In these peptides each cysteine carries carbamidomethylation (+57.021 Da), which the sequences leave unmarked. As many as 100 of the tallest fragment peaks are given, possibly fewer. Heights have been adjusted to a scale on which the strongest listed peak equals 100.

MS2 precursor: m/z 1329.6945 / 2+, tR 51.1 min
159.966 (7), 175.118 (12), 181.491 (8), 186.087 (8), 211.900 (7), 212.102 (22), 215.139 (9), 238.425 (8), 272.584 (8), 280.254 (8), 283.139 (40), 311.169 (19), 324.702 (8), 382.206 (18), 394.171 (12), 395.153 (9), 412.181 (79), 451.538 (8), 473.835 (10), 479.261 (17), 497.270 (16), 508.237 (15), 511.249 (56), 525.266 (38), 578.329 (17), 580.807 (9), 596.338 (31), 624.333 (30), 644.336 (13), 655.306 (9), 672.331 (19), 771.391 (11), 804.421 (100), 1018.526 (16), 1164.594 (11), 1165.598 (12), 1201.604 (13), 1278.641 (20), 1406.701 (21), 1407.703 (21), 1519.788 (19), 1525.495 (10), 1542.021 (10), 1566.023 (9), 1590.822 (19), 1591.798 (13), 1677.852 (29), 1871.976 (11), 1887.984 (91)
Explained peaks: 186.087 [internal NA] | 212.102 [internal PN] | 283.139 [internal PNA] | 311.169 [b3] | 382.206 [b4] | 412.181 [internal PNAE] | 479.261 [y3] | 511.249 [b5] | 525.266 [internal PNAEI] | 578.329 [y4] | 596.338 [a6] | 624.333 [b6] | 672.331 [internal PNAEIF] | 771.391 [b7] | 804.421 [y6] | 1164.594 [y9] | 1165.598 [y20-H2O²⁺] | 1278.641 [y10] | 1406.701 [y11] | 1407.703 [y11 isotope] | 1519.788 [y12] | 1590.822 [y13] | 1677.852 [y14] | 1887.984 [y16]
Assignment: VPNAEIFPISALQNFNVPEVFER[Dimethyl]
Confidence: 45%
Precursor neutral mass: 2657.374 Da

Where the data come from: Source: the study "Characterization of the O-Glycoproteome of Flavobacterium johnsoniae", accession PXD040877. Sample: Flavobacterium johnsoniae UW101. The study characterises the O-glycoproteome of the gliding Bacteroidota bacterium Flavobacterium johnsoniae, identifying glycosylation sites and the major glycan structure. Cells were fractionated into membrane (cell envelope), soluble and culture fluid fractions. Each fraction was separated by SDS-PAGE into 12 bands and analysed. Sample details: strain: UW101; material: soluble fraction; extract: SDS-PAGE gel bands, trypsin digest. Cleaved with trypsin. Recorded on Orbitrap Fusion Lumos.